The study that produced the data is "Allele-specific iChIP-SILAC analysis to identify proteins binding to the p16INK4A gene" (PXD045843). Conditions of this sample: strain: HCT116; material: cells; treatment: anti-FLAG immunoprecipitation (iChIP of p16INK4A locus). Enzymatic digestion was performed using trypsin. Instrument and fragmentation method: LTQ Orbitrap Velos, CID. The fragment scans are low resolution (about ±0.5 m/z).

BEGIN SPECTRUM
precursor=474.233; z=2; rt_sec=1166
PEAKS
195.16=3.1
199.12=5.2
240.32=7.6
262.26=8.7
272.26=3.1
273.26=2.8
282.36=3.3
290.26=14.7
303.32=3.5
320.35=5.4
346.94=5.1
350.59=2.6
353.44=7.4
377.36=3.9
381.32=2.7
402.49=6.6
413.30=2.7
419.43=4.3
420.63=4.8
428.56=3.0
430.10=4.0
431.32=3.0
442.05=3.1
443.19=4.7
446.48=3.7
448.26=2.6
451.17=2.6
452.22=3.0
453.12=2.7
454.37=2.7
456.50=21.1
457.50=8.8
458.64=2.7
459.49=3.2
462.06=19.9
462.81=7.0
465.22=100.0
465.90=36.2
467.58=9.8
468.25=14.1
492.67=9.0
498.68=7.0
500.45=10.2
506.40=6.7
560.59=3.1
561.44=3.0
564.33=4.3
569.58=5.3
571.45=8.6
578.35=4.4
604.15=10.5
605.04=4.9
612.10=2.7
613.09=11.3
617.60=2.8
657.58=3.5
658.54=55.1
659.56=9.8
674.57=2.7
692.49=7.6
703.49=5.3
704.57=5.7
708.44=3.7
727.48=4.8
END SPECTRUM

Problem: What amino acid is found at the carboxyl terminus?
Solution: K, that is, lysine.

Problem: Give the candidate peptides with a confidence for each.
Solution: C[Carbamidomethyl]ESAFLSK[Label:13C(6)]
Confidence in the match: 95%
Next best: -

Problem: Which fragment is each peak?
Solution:
240.32: y2
262.26: a2
272.26: b2-H2O
290.26: b2
353.44: y3
448.26: b4
465.22: precursor-H2O++
500.45: y4
571.45: y5
658.54: y6
659.56: y6 13C
708.44: b6

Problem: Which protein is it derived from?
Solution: Large ribosomal subunit protein eL24 (RPL24, P83731), residues 36 to 43.